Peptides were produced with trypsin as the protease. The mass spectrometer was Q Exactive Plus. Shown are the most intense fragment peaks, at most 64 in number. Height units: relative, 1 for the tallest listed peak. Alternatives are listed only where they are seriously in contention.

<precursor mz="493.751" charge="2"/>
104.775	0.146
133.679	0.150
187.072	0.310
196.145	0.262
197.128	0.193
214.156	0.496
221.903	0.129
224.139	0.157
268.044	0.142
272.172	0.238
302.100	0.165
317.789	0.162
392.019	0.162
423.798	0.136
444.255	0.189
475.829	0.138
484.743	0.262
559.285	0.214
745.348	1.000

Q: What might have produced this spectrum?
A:
#1 QIGEDTAPR: 99%

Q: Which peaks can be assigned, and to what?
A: GE internal 187.072; a2 214.156; b2-H2O 224.139; y2 272.172; GED internal 302.100; y4 444.255; prec-H2O++ 484.743; y5 559.285; y7 745.348